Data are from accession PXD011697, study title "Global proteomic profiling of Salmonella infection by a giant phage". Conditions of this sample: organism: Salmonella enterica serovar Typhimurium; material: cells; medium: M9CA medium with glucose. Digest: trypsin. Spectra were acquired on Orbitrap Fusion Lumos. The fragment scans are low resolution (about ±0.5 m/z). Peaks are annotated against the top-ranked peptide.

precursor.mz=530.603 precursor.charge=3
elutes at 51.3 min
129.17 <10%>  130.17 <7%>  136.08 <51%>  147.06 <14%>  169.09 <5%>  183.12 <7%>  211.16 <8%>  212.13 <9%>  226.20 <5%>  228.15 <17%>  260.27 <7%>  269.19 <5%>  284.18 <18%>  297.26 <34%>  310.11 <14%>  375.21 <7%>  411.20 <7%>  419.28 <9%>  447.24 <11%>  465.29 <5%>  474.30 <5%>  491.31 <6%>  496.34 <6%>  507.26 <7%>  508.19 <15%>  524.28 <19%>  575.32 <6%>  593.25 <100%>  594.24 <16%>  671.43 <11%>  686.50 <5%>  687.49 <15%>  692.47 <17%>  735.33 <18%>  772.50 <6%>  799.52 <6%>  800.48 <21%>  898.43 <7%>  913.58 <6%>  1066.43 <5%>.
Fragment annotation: 147.06: y1 | 310.11: y2 | 593.25: y5 | 692.47: y6 | 1066.43: y9 | 228.15: b2 | 524.28: b6 | 735.33: b8 | 898.43: b9 | 129.17: y1-H2O | 575.32: y5-H2O | 419.28: y7-H2O++ | 507.26: b6-NH3 | 297.26: a3 or y5++ | 136.08: imm. Y | 594.24: y5 isotope
Call: INPAGAPNYVPGEYK (confidence 99%)
Bonds covered: 7 of 14
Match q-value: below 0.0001
Order taken from the database: I1-N2, P3-A6, P7-N8, P11-E13